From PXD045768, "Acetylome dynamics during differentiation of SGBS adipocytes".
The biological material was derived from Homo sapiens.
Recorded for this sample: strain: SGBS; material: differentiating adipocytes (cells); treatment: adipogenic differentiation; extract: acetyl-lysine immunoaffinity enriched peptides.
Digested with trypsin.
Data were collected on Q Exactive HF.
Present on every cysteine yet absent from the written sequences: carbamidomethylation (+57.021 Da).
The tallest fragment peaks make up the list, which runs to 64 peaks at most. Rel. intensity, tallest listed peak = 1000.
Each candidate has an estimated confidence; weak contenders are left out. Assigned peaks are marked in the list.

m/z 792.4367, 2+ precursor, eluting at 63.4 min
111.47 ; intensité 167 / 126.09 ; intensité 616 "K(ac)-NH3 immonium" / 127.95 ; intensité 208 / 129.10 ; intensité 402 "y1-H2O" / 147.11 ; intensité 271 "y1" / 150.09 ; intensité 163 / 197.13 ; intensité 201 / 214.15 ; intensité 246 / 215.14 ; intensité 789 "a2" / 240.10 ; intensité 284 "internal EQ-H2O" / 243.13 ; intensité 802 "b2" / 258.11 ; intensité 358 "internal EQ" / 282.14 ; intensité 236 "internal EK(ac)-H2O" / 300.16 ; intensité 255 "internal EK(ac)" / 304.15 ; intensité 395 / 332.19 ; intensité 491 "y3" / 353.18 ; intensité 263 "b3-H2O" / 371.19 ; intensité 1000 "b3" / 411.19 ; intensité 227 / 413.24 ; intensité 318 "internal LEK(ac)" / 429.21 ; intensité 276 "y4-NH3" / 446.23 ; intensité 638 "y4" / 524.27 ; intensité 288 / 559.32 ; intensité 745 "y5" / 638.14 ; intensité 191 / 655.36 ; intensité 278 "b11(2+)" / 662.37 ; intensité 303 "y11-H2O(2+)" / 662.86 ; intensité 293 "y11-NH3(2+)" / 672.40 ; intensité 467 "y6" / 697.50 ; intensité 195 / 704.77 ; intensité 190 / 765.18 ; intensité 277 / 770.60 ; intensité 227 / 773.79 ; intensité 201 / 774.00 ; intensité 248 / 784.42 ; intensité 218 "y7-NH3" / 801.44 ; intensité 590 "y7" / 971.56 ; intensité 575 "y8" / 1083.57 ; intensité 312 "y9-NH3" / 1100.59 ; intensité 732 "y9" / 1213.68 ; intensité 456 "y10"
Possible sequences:
1. IEQLEK(ac)ELLNGQK (99%)
Mods: acetylation on K6
Molecular formula: C69H118N18O24
Calculated monoisotopic mass: 1582.8566 Da
Matched intensity: 78%
Bond coverage: 11 of 12
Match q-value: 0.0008
From protein: Glycerol-3-phosphate dehydrogenase [NAD(+)], cytoplasmic (GPD1, P21695)
Protein positions: 284-296
Observed mass: 1582.859 Da
Termini: one end was not made by the enzyme
Stretches of unproven order: I1-E2